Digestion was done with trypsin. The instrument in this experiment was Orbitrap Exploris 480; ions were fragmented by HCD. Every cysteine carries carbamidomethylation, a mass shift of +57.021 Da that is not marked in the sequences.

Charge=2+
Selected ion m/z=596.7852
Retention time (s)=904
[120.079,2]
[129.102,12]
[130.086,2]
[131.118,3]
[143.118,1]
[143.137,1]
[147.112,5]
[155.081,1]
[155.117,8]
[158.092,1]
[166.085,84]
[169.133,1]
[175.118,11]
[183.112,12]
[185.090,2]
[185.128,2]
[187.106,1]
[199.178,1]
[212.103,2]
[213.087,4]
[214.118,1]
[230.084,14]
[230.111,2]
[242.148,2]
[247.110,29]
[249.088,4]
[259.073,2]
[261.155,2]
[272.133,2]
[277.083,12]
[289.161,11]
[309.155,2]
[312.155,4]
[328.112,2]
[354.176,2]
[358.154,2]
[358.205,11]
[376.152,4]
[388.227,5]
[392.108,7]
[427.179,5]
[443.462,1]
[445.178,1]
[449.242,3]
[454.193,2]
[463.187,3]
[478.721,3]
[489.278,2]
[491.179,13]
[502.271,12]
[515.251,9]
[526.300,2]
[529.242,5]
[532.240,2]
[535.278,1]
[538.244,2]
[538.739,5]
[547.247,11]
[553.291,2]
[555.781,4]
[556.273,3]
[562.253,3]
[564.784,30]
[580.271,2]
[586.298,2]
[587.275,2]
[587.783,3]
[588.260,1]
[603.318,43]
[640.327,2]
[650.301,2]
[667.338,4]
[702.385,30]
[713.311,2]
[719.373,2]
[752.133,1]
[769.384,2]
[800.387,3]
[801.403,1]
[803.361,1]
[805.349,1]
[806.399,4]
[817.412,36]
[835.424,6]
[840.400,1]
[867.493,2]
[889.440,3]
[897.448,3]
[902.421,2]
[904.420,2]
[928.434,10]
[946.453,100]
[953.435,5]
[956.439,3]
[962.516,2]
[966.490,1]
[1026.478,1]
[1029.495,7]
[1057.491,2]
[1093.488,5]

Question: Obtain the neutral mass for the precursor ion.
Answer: 1191.556 Da. Working: subtract the proton mass 1.00728 from the m/z, then multiply by 2.

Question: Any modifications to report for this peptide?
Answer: Modified: yes (oxidation on M2).

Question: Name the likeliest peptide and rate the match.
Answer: {"VM(+15.99)EDVTNVNR": 0.99}

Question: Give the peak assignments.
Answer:
- 158.092: y1-NH3+
- 175.118: y1+
- 183.112: b2-CH4SO+
- 214.118: int. NV
- 247.110: b2+
- 249.088: int. M(+15.99)E-CO
- 259.073: int. M(+15.99)E-H2O
- 272.133: y2-NH3+
- 277.083: int. M(+15.99)E
- 289.161: y2+
- 312.155: b3-CH4SO+
- 376.152: b3+
- 388.227: y3+
- 392.108: int. M(+15.99)ED
- 427.179: b4-CH4SO+
- 463.187: a4+
- 491.179: b4+
- 502.271: y4+
- 515.251: y9-CH4SO++
- 538.244: y9-H2O++
- 538.739: y9-NH3++
- 547.247: y9++
- 564.784: p-CH4SO++
- 603.318: y5+
- 702.385: y6+
- 800.387: y7-NH3+
- 817.412: y7+
- 840.400: b8-CH4SO+
- 946.453: y8+
- 1029.495: y9-CH4SO+
- 1093.488: y9+

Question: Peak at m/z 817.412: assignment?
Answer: That peak, m/z 817.412, is y7+: the last 7 residues (DVTNVNR), charge 1+.

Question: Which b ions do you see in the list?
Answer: b2, b3 and b4.

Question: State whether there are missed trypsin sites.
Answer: There are none.

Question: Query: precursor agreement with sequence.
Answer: +0.4 ppm, based on a calculated m/z of 596.7850.